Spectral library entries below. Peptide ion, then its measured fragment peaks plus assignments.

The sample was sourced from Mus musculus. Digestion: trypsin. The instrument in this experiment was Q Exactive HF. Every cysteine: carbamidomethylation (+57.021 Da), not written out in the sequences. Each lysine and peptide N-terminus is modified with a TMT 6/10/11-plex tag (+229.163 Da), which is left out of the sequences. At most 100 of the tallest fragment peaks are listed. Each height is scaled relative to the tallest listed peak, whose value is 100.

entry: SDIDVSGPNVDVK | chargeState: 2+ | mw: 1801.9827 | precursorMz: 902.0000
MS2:
100.098,1
110.072,2
157.133,1
158.093,1
171.077,2
173.149,6
175.119,8
175.156,4
176.160,4
186.153,4
188.160,5
212.103,6 "internal PN"
214.466,4
229.167,1
230.171,84 "tag ion"
247.196,2
248.180,1
273.213,2
287.192,6
289.208,6 "a1"
301.208,2
301.244,2
302.585,2
311.134,1
311.171,2 "internal PNV"
313.243,2
317.202,10 "b1"
329.239,1
334.229,2
335.213,2
344.144,1 "internal DID"
360.245,8
368.193,1 "internal GPNV"
376.276,40 "y1"
406.265,5
411.236,1
414.220,1 "b2-H2O"
426.199,6 "internal PNVD"
431.227,2
432.230,67 "b2"
434.262,7
438.199,2
455.225,1
466.192,1
474.343,2
475.345,57 "y2"
483.219,2
485.330,1
517.318,5 "a3"
528.334,1
530.349,6
541.226,1
544.329,1
545.313,11 "b3"
546.352,6
562.340,4
570.252,1
588.356,5
590.372,16 "y3"
604.330,5
629.348,1
642.329,1 "b4-H2O"
659.339,4
660.342,100 "b4"
679.426,1
689.430,8
717.411,4
731.415,5 "a5"
759.409,19 "b5"
769.419,4
800.439,1
802.446,1
803.489,1 "y5"
816.428,2
818.445,1 "a6"
828.432,6 "b6-H2O"
846.442,17 "b6"
867.525,1
885.451,4 "b7-H2O"
887.475,1
888.476,1
892.990,1 "parent-H2O++"
898.477,1
957.557,11 "y7"
1027.579,1
1038.460,1
1044.590,11 "y8"
1085.559,1
1086.560,7 "a9"
1114.561,8 "b9"
1143.653,7 "y9"
1185.632,1 "a10"
1213.624,2 "b10"
1258.684,4 "y10"
1328.656,10 "b11"
1427.700,1
1644.868,2
1645.863,5
1648.858,2
//
Estimated probability: 0.99

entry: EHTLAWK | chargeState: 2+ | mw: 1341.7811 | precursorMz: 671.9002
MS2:
100.097,2
101.071,2
101.101,2
102.056,2 "imm. E"
110.072,47 "imm. H"
112.088,3
115.087,3
120.081,3
136.076,2
155.082,2
155.126,2
156.123,3
158.093,3
158.136,2
159.092,3 "imm. W"
159.133,3
167.093,5
169.134,2
173.150,7
175.119,8
175.157,4
176.160,7
185.092,2
186.153,5
187.108,2
188.160,9
195.088,6
202.175,2
229.167,4
230.170,100 "tag ion"
239.114,7 "internal HT"
247.197,3
248.181,3
253.093,3
255.146,3
267.109,2
270.109,2
272.172,2
273.213,6
275.078,2
287.192,2
290.161,2
291.184,3
301.207,2
301.244,4
303.223,2
305.182,2
310.115,3
315.259,2
331.218,24 "a1"
331.254,2
358.210,2
359.213,46 "b1"
368.203,3
372.280,2
376.276,35 "y1"
388.223,5
402.221,2
416.235,3
423.236,3 "internal HTLA"
433.298,11
439.714,2
444.302,6
459.735,8
468.278,9 "a2"
472.297,11
473.329,2
483.791,2 "y6-H2O++"
487.278,2
487.304,2
496.272,17 "b2"
546.383,7
553.294,11
558.308,2
562.356,23 "y2"
569.326,5 "a3"
579.311,6 "b3-H2O"
581.362,2
597.320,15 "b3"
609.358,6
633.393,18 "y3"
639.848,3
644.334,3
661.410,2
662.893,2 "parent-H2O++"
666.381,7
682.410,3 "a4"
692.394,4 "b4-H2O"
710.405,14 "b4"
744.373,6
746.477,12 "y4"
781.442,14 "b5"
847.526,9 "y5"
939.525,2 "a6"
967.518,2 "b6"
984.584,4 "y6"
1121.564,2
1184.665,3
1185.666,6
1188.677,4
//
Estimated probability: 0.99

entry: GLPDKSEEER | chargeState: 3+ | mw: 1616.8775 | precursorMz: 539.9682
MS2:
102.056,8 "imm. E"
110.072,15
112.087,6 "imm. R-NH3"
115.087,4
116.071,10
145.097,2
158.093,9 "y1-NH3"
173.150,5
175.119,54 "y1"
175.156,2
176.160,5
186.153,5
188.160,8
199.108,2
215.233,4
227.103,2
230.170,91 "tag ion"
259.197,5 "a1"
269.124,5
273.213,6
287.137,2 "y2-NH3"
287.192,27 "b1"
301.244,18
304.162,32 "y2"
319.179,2
327.692,7
329.239,16
330.270,2
343.254,6
354.213,5
371.240,6
372.281,24 "a2"
376.276,20
393.189,2
400.276,30 "b2"
421.183,2
429.302,4
433.205,8 "y3"
445.297,2
457.297,10
465.312,5
471.312,9
475.344,7
485.310,7 "b5++"
486.816,2
487.324,6
491.305,2
503.772,18 "y6++"
507.840,100
508.301,2
514.828,3
528.826,6 "b6++"
532.326,5
558.384,10
565.321,9
579.351,8
585.348,4
585.399,11
593.349,14 "b7++"
609.812,12 "y8++"
612.355,26 "b4"
629.381,4
639.402,4
643.872,7
649.280,5 "y5"
657.868,6 "b8++"
669.416,5
672.386,6
686.441,14
694.362,3
703.383,2 "internal KSEE"
722.377,5
729.411,16
730.386,9
730.881,12
731.386,19
785.507,6
791.418,10
800.479,3
848.408,6
850.413,6
851.420,6
852.420,6
856.546,13
857.546,23
859.558,11
860.556,13
921.542,2
1044.482,2
1060.490,2
1061.492,5
1063.495,2
1218.614,2 "y8"
1287.627,2
1290.646,2
1301.633,5
1303.628,8
1305.635,5
1307.651,4
1309.647,5
//
Estimated probability: 0.99

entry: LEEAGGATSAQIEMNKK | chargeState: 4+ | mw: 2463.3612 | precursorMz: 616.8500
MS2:
101.072,13 "imm. Q"
102.056,5 "imm. E"
110.072,7
133.061,6
143.082,3
153.066,3
155.082,5 "internal AT-H2O"
159.077,7 "internal SA"
161.092,3 "internal TS-CO"
171.077,17 "internal TS-H2O"
173.092,5 "internal AT"
173.150,4
175.157,3
183.077,3
188.160,4
189.087,3 "internal TS"
196.144,3
197.129,7
200.103,10 "internal AQ"
212.103,6
214.156,6
224.103,4
230.171,55 "tag ion"
242.114,5
269.125,4 "internal SAQ-H2O"
287.135,8 "internal SAQ"
315.259,8 "a1"
327.687,3
336.692,10
343.255,12 "b1"
358.229,4
365.203,9
367.271,9 "y2++"
376.276,22 "y1"
393.713,8
424.292,20 "y3++"
429.232,3
433.299,5
444.269,3
444.303,4 "a2"
470.752,5
472.297,25 "b2"
479.756,4
489.312,5
489.813,32 "y4++"
500.270,6
505.262,10
514.268,4
545.331,8 "y5-H2O++"
553.834,4
554.335,49 "y5++"
568.368,3
573.345,9 "a3"
583.330,4 "b3-H2O"
600.341,3
601.341,55 "b3"
610.375,3
610.877,43 "y6++"
644.382,6 "a4"
654.366,9 "b4-H2O"
665.900,8 "y7-H2O++"
666.394,20 "y7-NH3++"
672.378,28 "b4"
674.907,17 "y7++"
692.906,4
710.424,13 "y8++"
711.386,3 "b5-H2O"
729.399,34 "b5"
745.427,3 "y9-NH3++"
753.941,12 "y9++"
758.428,8 "a6"
768.409,4 "b6-H2O"
785.418,6
786.421,100 "b6"
804.464,4 "y10++"
821.495,5
823.500,4
829.464,15 "a7"
847.578,5 "y3"
857.458,37 "b7"
914.482,3
932.522,3 "y14++"
940.494,8 "b8-H2O"
950.538,7
952.548,6
953.544,8
958.505,7 "b8"
978.615,5 "y4"
1027.530,7 "b9-H2O"
1045.546,3 "b9"
1062.613,4
1063.615,5
1065.626,7
1107.660,5 "y5"
1173.656,3
1174.656,4
1175.657,4
1194.679,3
1349.746,3
1351.753,3
//
Estimated probability: 0.99

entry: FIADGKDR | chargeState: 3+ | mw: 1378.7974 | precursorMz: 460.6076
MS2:
110.072,3
112.087,14 "imm. R-NH3"
115.087,5
116.071,9
120.081,27 "imm. F"
132.070,3
143.118,22
158.093,10 "y1-NH3"
162.092,2
173.150,9
175.119,70 "y1"
175.156,6
186.153,7
187.145,2
188.160,10
190.087,3
191.118,2
192.093,3
192.121,3
194.129,3
195.126,3
222.123,3
223.120,4
229.167,4
230.170,100 "tag ion"
231.668,4
233.165,3
247.197,3
273.119,4 "y2-NH3"
273.213,3
287.192,3
290.146,4 "y2"
290.186,6
344.205,3 "y4-NH3++"
346.230,4
349.244,17 "a1"
352.215,3
352.716,56 "y4++"
374.224,14
376.276,20
377.239,39 "b1"
394.266,3
401.717,3 "y5-NH3++"
415.287,9 "internal GK"
430.229,5
432.258,2
433.261,21
445.749,3 "y6++"
462.328,8 "a2"
475.263,4
487.309,2
490.324,28 "b2"
491.298,8
493.249,2
502.290,8 "y7++"
504.335,4
529.273,3
530.315,14 "internal DGK"
531.276,4
531.839,4
532.284,6
543.282,3
545.839,3 "b6++"
546.301,9
547.302,11
549.311,9
550.308,10
557.277,6
561.360,12 "b3"
575.826,6
603.346,6 "b7++"
603.405,5
604.339,5
611.343,9
611.844,14
644.394,3
676.387,29 "b4"
687.400,5 "y4-NH3"
704.427,7 "y4"
716.379,4
733.406,4 "b5"
750.429,4
763.398,5
765.414,4
802.426,4 "y5-NH3"
819.452,2 "y5"
829.465,3
830.457,4
873.465,4 "y6-NH3"
890.487,6 "y6"
1003.576,4 "y7"
1047.535,3
1048.554,4
1050.575,3
1052.557,3
1063.556,5
1065.563,7
1067.565,4
1069.581,7
1071.570,6
//
Estimated probability: 0.99

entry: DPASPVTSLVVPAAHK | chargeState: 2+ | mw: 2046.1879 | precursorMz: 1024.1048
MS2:
110.072,11 "imm. H"
156.077,2
169.097,6 "internal PA"
169.134,4 "internal PV-CO"
171.077,3
173.150,5
175.119,3
175.157,3
176.160,6
185.092,2 "internal SP"
186.153,3
188.160,6
197.129,4 "internal PV"
201.124,2 "internal VT"
229.166,2
230.170,63 "tag ion"
238.119,2 "internal PAS-H2O"
240.134,2 "internal PAA"
247.197,2
248.181,3
256.130,7 "internal PAS"
273.213,21
280.166,6 "internal PVT-H2O"
284.160,4 "internal SPV"
298.177,7 "internal PVT"
300.191,2 "internal SLV"
302.171,2 "internal TSL"
308.135,2
313.244,2
344.195,3
345.197,88 "b1"
349.197,4
359.212,3
367.198,4
376.276,44 "y1"
377.194,5 "internal PAAH"
385.209,5 "internal SPVT"
395.204,5
398.724,2
401.240,3 "internal VTSL"
430.251,3
433.297,2
442.251,10 "b2"
452.252,3 "internal PASPV"
470.298,3
474.753,3
480.282,6
483.760,3
485.293,16 "a3"
495.277,2 "b3-H2O"
498.293,7 "internal PVTSL"
513.288,23 "b3"
513.336,39 "y2"
523.296,2
553.299,2 "internal PASPVT"
567.314,2
570.309,2
572.325,17 "a4"
577.316,3
582.309,14 "b4-H2O"
584.373,21 "y3"
594.335,2
595.336,5
597.361,9 "internal PVTSLV"
598.345,3
600.320,34 "b4"
640.330,3
655.410,6 "y4"
678.364,2
679.365,3 "b5-H2O"
684.394,2
696.433,2
697.369,2 "b5"
732.444,2
734.453,4
735.396,2
751.462,3
752.463,100 "y5"
768.448,7 "a6"
796.441,13 "b6"
851.532,20 "y6"
853.484,2
879.480,4 "b7-H2O"
897.491,7 "b7"
950.601,8 "y7"
951.618,2
956.526,2 "a8"
966.512,10 "b8-H2O"
984.522,13 "b8"
1063.686,3 "y8"
1069.614,5 "a9"
1079.597,8 "b9-H2O"
1097.605,14 "b9"
1150.719,4 "y9"
1168.679,3 "a10"
1196.675,18 "b10"
1251.762,4 "y10"
1295.742,8 "b11"
1447.886,5 "y12"
1703.001,2 "y15"
//
Estimated probability: 0.99